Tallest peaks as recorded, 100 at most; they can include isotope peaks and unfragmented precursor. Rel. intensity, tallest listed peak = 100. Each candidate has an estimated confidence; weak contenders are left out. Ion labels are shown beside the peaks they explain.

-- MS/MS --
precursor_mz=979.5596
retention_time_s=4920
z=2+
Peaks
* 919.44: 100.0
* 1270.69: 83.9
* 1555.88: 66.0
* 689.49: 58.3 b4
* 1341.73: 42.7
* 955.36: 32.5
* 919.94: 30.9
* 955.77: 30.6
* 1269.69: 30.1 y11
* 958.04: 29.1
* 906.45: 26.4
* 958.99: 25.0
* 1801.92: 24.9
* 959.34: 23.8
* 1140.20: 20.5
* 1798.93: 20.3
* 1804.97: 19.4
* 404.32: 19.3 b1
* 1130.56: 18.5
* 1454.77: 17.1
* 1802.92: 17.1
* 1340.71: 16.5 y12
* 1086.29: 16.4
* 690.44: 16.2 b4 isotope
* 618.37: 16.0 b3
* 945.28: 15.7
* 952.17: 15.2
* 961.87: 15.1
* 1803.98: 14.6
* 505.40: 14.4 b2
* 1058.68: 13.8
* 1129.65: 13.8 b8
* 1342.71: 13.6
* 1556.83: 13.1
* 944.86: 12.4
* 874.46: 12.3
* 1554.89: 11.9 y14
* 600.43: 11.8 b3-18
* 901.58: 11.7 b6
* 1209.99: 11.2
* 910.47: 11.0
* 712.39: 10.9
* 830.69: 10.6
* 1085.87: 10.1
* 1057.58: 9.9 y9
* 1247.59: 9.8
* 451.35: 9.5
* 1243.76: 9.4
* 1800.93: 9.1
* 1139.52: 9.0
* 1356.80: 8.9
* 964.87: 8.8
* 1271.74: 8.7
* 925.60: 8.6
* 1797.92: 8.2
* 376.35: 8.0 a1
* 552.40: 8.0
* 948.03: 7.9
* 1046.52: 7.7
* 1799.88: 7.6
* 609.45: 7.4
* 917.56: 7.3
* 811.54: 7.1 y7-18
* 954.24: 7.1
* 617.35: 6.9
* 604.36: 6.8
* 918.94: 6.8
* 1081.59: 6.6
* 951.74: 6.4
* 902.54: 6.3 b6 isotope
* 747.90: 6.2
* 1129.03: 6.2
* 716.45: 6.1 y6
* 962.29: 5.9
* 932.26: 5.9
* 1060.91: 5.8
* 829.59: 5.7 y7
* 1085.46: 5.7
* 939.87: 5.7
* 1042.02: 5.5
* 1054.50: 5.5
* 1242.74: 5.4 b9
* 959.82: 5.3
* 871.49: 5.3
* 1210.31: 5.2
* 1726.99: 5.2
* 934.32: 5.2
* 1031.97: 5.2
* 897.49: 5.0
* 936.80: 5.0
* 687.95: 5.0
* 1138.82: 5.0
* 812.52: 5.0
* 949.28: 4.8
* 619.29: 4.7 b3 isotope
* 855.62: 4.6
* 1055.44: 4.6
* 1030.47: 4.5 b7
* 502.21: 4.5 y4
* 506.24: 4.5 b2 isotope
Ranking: {"(tmtpro)-VTLAPDEVIITETPR": 0.90}
PTMs: a TMTpro tag on the N-terminus; Monoisotopic mass: 1957.1056 Da; Precursor error: -0.5 ppm; Cleavages seen: 9 of 14; Protein match: Isoleucine--tRNA ligase (ileS, A0A291Q6K4); Residues: 920-934; Protein's organism: Streptomyces formicae

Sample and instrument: Organism(s): Streptomyces formicae. Recorded for this sample: material: whole-cell biomass; medium: SFM agar; time: 5 days growth. Protease used: trypsin. MS instrument: Orbitrap Eclipse | fragmentation: CID. Low-resolution MS/MS; allow 0.5 m/z on fragment masses.